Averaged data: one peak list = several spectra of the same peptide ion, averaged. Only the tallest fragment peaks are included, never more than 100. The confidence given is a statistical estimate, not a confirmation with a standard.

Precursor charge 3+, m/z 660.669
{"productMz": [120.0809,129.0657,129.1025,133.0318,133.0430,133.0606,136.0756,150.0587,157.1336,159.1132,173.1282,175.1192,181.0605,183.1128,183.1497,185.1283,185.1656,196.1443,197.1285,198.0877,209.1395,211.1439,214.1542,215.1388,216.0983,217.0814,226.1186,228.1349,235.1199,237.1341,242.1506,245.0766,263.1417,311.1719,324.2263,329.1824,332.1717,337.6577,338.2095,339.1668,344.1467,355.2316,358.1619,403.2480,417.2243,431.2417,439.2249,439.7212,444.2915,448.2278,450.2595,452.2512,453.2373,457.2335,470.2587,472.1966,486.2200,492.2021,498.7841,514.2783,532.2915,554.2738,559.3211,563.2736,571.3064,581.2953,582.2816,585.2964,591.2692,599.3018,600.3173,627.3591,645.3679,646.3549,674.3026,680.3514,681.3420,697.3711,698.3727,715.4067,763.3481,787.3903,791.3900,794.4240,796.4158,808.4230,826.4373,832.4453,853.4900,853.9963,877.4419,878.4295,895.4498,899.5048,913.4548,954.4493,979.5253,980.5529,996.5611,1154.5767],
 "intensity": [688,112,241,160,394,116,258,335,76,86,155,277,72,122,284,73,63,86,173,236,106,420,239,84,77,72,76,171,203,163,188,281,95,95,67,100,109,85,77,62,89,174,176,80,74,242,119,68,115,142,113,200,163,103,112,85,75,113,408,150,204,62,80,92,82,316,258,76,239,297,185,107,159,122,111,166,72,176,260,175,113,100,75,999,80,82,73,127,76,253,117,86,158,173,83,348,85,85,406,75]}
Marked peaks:
  150.0587 y1 +M
  263.1417 y2 +I
  600.3173 y5 +HVT
  697.3711 y6 +P
  794.4240 y7 +P
  954.4493 y8 +C(cam)
  1154.5767 y10 +SI
  242.1506 b2 +QL
  355.2316 b3 +L
  470.2587 b4 +D
  599.3018 b5 +E
  698.3727 b6 +V
  826.4373 b7 +Q
  913.4548 b8 +S
  338.2095 b3-NH3
  452.2512 b4-H2O
  453.2373 b4-NH3
  581.2953 b5-H2O
  582.2816 b5-NH3
  680.3514 b6-H2O
  681.3420 b6-NH3
  808.4230 b7-H2O
  895.4498 b8-H2O
  214.1542 a2
  571.3064 a5
  311.1719 int QSI-H2O
  329.1824 int QSI
  332.1717 int PPH
  344.1467 int DEV
  358.1619 int LDE
  431.2417 int PPHV
  457.2335 int LDEV
  472.1966 int DEVQ
  492.2021 int C(cam)PPH
  532.2915 int PPHVT
  645.3679 int PPHVTI
  133.0430 imm. C(cam)
Proposed sequence: QLLDEVQSIC(cam)PPHVTIM
Match confidence: high
Elemental formula: C86H142N22O27S2
Bond coverage: 13 of 16
Source protein: UTP--glucose-1-phosphate uridylyltransferase (galU, P0AEP3)
Location: 89-105

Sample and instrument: In terms of species, the sample is from Escherichia coli. Ion dissociation was performed by HCD.